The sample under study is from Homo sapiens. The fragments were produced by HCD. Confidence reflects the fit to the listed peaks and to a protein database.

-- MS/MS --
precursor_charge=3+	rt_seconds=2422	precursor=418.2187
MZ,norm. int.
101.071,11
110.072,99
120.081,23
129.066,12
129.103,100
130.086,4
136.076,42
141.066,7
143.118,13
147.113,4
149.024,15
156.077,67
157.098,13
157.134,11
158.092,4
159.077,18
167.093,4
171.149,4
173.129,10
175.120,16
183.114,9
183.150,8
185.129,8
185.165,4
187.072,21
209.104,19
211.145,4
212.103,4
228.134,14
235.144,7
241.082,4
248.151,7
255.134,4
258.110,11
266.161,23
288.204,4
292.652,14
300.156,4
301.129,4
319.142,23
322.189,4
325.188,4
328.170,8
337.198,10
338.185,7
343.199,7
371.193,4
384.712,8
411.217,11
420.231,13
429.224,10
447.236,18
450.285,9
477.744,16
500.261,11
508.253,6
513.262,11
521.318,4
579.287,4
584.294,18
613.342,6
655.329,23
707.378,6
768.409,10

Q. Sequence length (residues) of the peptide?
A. 12 residues in total.

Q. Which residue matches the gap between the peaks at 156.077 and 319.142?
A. The two peaks differ by 163.065; this matches tyrosine (Y), residue mass 163.063.

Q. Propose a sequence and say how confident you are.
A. AGVAN(deam)ALAHKYH
Assignment confidence: secure, 99%

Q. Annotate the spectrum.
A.
101.071 → a2
110.072 → imm. H
129.066 → b2
129.103 → internal-GV-CO
136.076 → imm. Y
156.077 → y1
157.098 → internal-GV
157.134 → internal-AL-CO
159.077 → internal-AN(deam)-CO
185.129 → internal-AL
187.072 → internal-AN(deam)
209.104 → internal-AH
228.134 → b3
258.110 → internal-AN(deam)A
266.161 → internal-HK
292.652 → y4(2+)
300.156 → internal-N(deam)AL
301.129 → y2-H2O
319.142 → y2
322.189 → internal-LAH
328.170 → y5(2+)
337.198 → internal-AHK
371.193 → internal-AN(deam)AL
384.712 → y6(2+)
420.231 → y7(2+)
429.224 → y3-H2O
447.236 → y3
450.285 → internal-LAHK
477.744 → y8(2+)
500.261 → internal-AHKY
513.262 → y9(2+)
584.294 → y4
655.329 → y5
768.409 → y6

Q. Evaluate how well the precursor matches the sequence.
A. Using the theoretical m/z of 418.2193, one obtains an error of -1.4 ppm.